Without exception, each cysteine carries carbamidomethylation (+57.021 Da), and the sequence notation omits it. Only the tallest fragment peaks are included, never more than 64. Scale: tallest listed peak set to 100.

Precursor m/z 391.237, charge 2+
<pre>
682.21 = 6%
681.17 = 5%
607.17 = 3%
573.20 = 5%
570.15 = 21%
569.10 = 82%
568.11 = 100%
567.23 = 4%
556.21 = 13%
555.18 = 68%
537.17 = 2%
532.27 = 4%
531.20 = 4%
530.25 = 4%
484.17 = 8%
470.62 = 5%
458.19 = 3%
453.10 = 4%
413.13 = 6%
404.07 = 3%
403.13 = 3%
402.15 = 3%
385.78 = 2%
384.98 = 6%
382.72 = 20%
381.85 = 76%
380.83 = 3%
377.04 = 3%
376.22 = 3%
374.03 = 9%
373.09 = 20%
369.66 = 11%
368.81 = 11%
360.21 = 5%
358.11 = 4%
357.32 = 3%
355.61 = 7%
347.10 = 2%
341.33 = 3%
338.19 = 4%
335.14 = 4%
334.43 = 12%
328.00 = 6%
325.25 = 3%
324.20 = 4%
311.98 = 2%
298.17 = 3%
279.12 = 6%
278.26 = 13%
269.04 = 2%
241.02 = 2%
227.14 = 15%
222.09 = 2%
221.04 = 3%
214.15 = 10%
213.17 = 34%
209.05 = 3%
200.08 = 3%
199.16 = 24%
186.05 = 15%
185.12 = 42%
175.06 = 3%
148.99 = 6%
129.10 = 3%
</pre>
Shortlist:
1. LIAATHR, probability 0.99
Monoisotopic mass: 780.4606 Da | Bonds covered: 4 of 6 | Protein match: Transcriptional regulatory protein ZraR (zraR, Q8X613) | Taxon: Escherichia coli
Interpreted peaks: 381.85 -> precursor-H2O^2 | 555.18 -> y5 | 199.16 -> a2 | 227.14 -> b2 | 278.26 -> y5^2 | 556.21 -> y5 M+1 | 484.17 -> y4 | 413.13 -> y3 | 175.06 -> y1 | 209.05 -> b2-H2O | 298.17 -> b3 | 537.17 -> y5-H2O

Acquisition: The analysed material came from Escherichia coli. Conditions of this sample: method: C18 nanoLC, Orbitrap Fusion Lumos, positive mode, DDA CID. Peptides were generated by digestion with trypsin. Method used for fragmentation: CID. The fragment scans are low resolution (about ±0.5 m/z).